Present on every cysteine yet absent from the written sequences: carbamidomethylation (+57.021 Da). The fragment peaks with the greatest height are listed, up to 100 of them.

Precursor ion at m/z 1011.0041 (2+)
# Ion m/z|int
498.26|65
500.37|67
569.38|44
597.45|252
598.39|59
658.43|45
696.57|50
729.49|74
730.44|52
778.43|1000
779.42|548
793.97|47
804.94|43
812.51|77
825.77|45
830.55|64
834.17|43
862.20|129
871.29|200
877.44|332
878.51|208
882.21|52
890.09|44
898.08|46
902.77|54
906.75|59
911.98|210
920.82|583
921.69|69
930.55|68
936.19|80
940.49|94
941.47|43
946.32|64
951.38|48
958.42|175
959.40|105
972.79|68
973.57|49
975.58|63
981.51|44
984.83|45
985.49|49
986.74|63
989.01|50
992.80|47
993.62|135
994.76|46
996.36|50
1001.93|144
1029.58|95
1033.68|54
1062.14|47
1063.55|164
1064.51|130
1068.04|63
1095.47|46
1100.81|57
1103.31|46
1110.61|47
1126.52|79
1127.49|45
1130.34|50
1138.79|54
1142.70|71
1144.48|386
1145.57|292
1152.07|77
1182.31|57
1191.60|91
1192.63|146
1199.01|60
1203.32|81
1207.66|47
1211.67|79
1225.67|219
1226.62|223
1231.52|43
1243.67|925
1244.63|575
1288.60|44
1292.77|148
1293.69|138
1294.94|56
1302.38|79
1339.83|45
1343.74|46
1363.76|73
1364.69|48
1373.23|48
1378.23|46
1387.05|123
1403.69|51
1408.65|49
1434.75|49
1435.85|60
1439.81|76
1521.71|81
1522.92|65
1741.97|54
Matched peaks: 500.37 is b5 | 569.38 is b6-H2O | 658.43 is b7 | 729.49 is b8 | 778.43 is y6 | 779.42 is y6 13C | 812.51 is b9-H2O | 830.55 is b9 | 877.44 is y7 | 878.51 is y7 13C | 930.55 is a10 | 940.49 is b10-H2O | 958.42 is b10 | 959.40 is b10 13C | 1001.93 is p-H2O²⁺ | 1063.55 is y8 | 1064.51 is y8 13C | 1126.52 is b11-H2O | 1144.48 is b11 | 1145.57 is b11 13C | 1191.60 is y9 | 1225.67 is b12-H2O | 1226.62 is b12-NH3 | 1243.67 is b12 | 1244.63 is b12 13C | 1292.77 is y10 | 1293.69 is y10 13C | 1363.76 is y11 | 1364.69 is y11 13C | 1434.75 is y12 | 1439.81 is b14 | 1521.71 is y13
Suggested sequence: ALSDLSAATQWVPVDWVY
Probability correct: 0.99
Mods: none; Molecular formula: C95H137N21O28; Theoretical neutral mass: 2019.9942 Da; Precursor error: -0.3 ppm; Order taken from the database: A1-L5, P13-V14, D15-Y18

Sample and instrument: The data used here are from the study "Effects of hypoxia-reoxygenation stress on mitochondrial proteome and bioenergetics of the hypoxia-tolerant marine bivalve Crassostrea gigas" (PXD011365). Source species: Magallana gigas. Sample conditions: material: gill mitochondria; extract: phosphoprotein-enriched mitochondrial proteins. The protease here was trypsin. Fragment masses are of low resolution, good to about 0.5 m/z.